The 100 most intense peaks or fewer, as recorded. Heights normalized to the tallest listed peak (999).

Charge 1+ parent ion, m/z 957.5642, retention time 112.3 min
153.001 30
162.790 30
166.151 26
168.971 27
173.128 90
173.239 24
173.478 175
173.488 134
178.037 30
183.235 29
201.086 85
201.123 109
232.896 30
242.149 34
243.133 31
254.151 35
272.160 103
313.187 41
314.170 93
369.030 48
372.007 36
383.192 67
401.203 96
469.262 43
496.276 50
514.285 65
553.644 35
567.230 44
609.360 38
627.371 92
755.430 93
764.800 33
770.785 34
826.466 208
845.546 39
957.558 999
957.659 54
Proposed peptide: SLAELIQAL
ID confidence: 99%
Could also be: n/a
Bond coverage: 7 of 8
Precursor neutral mass: 956.557 Da
Labelled peaks: 173.13 a2, 201.09 internal-AE, 201.12 b2, 242.15 internal-IQ, 243.13 internal-EL, 272.16 b3, 313.19 y3-H2O, 314.17 internal-LAE, 383.19 b4-H2O, 401.20 b4, 496.28 b5-H2O, 514.29 b5, 609.36 b6-H2O, 627.37 b6, 755.43 b7, 826.47 b8, 957.56 precursor

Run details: The sample comes from Homo sapiens. The sample: run type: fraction series; strain: SK-N-MC expressing HLA-A*02:01; material: cells; health: Ewing sarcoma; treatment: interferon gamma; dose: 100 IU/mL; time: 24 h; extract: HLA class I peptides (bb7.2 immunoprecipitation); fraction: 7. Enzyme field: none; sample not digested. Acquired on Orbitrap Fusion with HCD.